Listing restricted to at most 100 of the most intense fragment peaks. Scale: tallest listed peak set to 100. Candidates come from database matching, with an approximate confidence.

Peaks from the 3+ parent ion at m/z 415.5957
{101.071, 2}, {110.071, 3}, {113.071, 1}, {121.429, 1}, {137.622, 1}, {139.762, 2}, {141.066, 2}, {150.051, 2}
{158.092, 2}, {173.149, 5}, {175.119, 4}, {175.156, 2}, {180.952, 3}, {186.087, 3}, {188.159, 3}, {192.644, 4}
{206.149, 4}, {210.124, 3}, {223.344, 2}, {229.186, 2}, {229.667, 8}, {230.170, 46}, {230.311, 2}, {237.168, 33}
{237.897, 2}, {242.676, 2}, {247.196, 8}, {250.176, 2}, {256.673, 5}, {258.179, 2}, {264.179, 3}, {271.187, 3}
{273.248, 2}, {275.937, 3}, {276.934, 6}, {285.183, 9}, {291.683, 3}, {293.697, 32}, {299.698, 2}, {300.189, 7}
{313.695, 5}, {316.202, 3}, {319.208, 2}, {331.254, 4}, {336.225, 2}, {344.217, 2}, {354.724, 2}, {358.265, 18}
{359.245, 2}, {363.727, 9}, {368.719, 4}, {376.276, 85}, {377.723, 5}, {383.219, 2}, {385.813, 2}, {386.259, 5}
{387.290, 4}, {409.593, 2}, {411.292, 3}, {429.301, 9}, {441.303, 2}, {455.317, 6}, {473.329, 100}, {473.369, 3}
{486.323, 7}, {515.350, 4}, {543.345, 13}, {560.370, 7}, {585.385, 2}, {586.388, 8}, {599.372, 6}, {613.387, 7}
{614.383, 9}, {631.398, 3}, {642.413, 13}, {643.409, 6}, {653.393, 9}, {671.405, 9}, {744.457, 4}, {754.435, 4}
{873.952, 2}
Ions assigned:
473.329  y2
376.276  y1
230.170  whole tag
237.168  y2++
358.265  y1-H2O
543.345  b4
653.393  b6-H2O
614.383  b5
429.301  b2
671.405  b6
586.388  a5
613.387  y4-H2O
486.323  b3
643.409  a6
455.317  y2-H2O
377.723  b7-H2O++
206.149  b2-H2O++
515.350  a4
754.435  b7-H2O
411.292  b2-H2O
186.087  internal AGG
316.202  y4++
631.398  y4
409.593  prec-H2O+++
359.245  y1-NH3
Leading candidate: K[+229.1629]AGGAGTPK[+229.1629]
Estimated confidence: weak, 45%
Next best: [+229.1629]-KAGGAGTPK[+229.1629] (weak, 45%)
The doubt is over which residue is modified.
Neutral mass: 1243.765 Da

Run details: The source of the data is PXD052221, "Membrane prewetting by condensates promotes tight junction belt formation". The biological source of the sample is Canis lupus familiaris. Time-resolved APEX2 proximity proteomics of ZO-1 in MDCK-II cells after a calcium switch, to follow how tight junction composition changes during belt assembly. Samples are compared with the calcium-depleted state (time zero) using TMT10plex labelling. Protein digestion was performed with trypsin. Measurements were performed with Orbitrap Fusion Lumos as the instrument.